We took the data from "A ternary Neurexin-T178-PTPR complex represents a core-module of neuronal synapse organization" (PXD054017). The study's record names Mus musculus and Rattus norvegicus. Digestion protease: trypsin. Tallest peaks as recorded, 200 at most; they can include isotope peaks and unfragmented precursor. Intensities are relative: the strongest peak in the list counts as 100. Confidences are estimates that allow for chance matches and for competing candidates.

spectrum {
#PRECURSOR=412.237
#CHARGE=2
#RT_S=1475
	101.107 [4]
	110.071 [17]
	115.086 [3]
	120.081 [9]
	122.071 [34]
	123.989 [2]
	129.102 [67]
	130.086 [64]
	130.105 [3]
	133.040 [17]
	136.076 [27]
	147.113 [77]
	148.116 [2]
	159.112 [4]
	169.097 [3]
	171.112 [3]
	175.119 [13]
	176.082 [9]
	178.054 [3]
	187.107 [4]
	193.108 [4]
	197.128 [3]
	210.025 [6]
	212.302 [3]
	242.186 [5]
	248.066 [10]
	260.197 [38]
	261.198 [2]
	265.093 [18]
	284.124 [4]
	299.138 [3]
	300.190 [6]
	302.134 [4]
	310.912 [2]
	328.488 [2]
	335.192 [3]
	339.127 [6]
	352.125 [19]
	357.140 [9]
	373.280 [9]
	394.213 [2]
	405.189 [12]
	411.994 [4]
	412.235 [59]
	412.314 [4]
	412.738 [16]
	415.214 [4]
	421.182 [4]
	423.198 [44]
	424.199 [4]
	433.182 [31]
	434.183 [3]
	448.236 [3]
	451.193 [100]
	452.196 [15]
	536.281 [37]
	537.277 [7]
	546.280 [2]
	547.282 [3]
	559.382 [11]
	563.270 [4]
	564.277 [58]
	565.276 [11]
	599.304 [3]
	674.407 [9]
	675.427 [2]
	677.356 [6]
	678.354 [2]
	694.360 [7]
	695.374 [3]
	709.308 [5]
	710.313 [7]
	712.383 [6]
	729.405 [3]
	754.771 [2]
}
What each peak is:
ion	m/z
y1 +K	147.11
y2 +L	260.20
y3 +L	373.28
b4	451.19
b5 +L	564.28
b6 +L	677.36
y1-H2O	129.10
y1-NH3	130.09
y2-H2O	242.19
b4-H2O	433.18
a4	423.20
a5	536.28
precursor^2	412.24
imm(K)	101.11
imm(H)	110.07
y1-H2O M+1	130.11
y1 M+1	148.12
y2 M+1	261.20
precursor^2 M+1	412.74
a4 M+1	424.20
b4-H2O M+1	434.18
b4 M+1	452.20
b5 M+1	565.28
b6 M+1	678.35
Peptide: THPDLLK
Confidence: 0.55
Other possibilities: [Formyl]-EVGHLLK [0.05]
Different peptides fit this precursor.